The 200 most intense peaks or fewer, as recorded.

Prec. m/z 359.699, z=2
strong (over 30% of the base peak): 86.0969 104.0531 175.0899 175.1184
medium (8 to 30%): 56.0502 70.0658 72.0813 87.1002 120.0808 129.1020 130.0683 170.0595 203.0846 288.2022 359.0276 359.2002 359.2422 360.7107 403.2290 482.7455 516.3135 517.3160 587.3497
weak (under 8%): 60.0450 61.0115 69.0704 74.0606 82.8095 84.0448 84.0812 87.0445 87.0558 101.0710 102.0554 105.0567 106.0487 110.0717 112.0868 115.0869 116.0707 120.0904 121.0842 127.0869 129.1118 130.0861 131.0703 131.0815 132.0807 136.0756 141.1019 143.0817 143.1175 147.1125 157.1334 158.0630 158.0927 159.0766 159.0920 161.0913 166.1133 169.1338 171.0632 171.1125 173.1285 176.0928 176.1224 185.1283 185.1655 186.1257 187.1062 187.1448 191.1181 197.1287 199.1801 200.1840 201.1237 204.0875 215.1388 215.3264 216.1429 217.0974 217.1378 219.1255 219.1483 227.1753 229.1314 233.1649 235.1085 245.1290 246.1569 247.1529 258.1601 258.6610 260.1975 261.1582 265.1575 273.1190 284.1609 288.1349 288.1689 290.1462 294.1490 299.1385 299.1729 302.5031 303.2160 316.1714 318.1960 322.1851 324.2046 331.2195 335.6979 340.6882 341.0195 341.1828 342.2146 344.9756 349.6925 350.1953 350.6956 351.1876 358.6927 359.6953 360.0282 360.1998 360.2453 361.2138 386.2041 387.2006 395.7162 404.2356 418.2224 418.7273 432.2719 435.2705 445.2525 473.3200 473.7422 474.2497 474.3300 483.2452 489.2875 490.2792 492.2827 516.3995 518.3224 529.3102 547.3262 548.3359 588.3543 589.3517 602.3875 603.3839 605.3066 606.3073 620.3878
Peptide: MAIANAK, probability 0.95
Mods: none | Chemical formula: C30H55N9O9S | Monoisotopic mass: 717.3843 Da | Intensity explained: 44% | Bond coverage: 4 of 6 | Protein match: DDE Tnp4 domain-containing protein (A0A7M7QKD8) | Residues: 1-7 | Observed mass: 717.383 Da
Assigned peaks: 86.0969 [L/I immonium]; 104.0531 [M immonium]; 175.0899 [a2]; 516.3135 [y5]; 587.3497 [y6]; 403.2290 [y4]; 203.0846 [b2]; 129.1020 [y1-H2O]; 87.1002 [L/I immonium iso1]; 517.3160 [y5 iso1]; 84.0812 [K-NH3 immonium]; 588.3543 [y6 iso1]; 147.1125 [y1]; 404.2356 [y4 iso1]; 130.0861 [y1-NH3]; 157.1334 [internal AI-CO]; 185.1283 [internal AI]; 176.0928 [a2 iso1]; 87.0558 [N immonium]; 316.1714 [b3]; 201.1237 [y2-NH3]; 204.0875 [b2 iso1]; 258.6610 [y5^2]; 518.3224 [y5 iso2]; 105.0567 [M immonium iso1]; 386.2041 [y4-NH3]; 351.1876 [p-NH3^2]; 299.1729 [internal IAN]

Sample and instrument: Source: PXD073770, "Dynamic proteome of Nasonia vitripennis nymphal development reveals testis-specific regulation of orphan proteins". Sample species: Nasonia vitripennis. Digest: trypsin. Mass spectrometer: Q Exactive HF.